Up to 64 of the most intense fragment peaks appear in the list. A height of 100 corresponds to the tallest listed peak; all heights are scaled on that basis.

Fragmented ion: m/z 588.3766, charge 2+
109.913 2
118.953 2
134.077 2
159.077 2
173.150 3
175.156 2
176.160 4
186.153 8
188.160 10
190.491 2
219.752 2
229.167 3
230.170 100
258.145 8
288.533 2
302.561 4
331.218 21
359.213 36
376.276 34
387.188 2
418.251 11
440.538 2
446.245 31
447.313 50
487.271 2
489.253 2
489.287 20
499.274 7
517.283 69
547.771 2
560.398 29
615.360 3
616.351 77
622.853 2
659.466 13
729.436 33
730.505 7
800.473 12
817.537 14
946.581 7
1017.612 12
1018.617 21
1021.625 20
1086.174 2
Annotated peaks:
mz,ion
376.28,y1
447.31,y2
560.40,y3
659.47,y4
730.51,y5
817.54,y6
359.21,b1
446.25,b2
517.28,b3
616.35,b4
729.44,b5
800.47,b6
499.27,b3-H2O
331.22,a1
418.25,a2
489.29,a3
159.08,internal SA
258.15,internal SAV
230.17,cleaved tag
Ranking:
  (+229.16)-ESAVIAK(+229.16) - 0.99
Elemental formula: C47[13C]8H96N10[15N]2O15
Cleavages seen: 6 of 6
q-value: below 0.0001
From protein: Myosin-binding protein C, slow-type (Mybpc1, A0A571BEN1)
Position in protein: 991-997
Species: Mus musculus
Residues the ladder does not order: none

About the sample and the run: This sample is of Mus musculus origin. Recorded for this sample: material: skeletal muscle. Protein cleavage by trypsin. Which instrument? Q Exactive HF.